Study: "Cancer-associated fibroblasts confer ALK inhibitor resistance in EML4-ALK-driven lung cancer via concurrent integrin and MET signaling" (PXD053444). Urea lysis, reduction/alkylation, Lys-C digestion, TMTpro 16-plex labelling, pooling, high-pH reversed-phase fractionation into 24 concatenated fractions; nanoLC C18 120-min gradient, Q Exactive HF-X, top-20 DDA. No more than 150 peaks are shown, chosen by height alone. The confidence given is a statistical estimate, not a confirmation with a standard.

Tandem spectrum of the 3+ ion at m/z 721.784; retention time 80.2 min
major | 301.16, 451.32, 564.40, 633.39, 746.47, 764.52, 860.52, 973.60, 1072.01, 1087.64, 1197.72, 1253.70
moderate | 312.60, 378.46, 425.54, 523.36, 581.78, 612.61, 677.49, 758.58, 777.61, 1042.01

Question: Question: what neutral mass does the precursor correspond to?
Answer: M = (m/z − 1.00728) × 3 = 2162.330 Da.

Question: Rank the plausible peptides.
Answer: (tmtpro)-ITNININQALSILK(tmtpro)
Posterior probability: 99%

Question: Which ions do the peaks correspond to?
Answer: y(1) (451.32), y(2) (564.40), y(3) (677.49), y(4) (764.52), b(3) (633.39), b(4) (746.47), b(5) (860.52), b(6) (973.60), b(7) (1087.64)

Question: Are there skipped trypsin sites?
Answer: No.

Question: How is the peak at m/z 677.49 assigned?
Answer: The signal at m/z 677.49 corresponds to y(3), namely the last 3 residues (ILK), charge 1+.

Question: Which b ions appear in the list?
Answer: b3, b4, b5, b6 and b7.

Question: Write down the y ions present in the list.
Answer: y1, y2, y3 and y4.